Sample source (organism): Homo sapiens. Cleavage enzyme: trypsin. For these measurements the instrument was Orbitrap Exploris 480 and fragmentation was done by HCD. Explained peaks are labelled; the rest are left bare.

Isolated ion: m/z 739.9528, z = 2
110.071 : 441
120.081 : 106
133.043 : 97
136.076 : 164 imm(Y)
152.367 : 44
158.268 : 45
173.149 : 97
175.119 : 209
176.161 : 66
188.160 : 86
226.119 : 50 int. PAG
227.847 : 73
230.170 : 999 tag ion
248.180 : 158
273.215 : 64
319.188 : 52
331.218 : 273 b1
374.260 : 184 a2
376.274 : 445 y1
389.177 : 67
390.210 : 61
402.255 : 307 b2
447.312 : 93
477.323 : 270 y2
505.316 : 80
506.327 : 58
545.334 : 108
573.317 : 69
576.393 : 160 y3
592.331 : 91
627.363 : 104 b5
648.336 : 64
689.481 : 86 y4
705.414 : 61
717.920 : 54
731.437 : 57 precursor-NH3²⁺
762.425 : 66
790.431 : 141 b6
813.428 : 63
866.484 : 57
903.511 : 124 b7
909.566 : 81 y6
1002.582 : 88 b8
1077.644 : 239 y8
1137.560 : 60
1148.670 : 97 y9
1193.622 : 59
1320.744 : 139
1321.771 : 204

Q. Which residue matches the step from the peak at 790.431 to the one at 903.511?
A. Taking the difference yields 113.080, in agreement with leucine or isoleucine (L/I), residue mass 113.084.

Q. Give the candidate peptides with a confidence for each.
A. (+229.16)-TAPAGYLVTK(+229.16)
Reliability: secure, 99%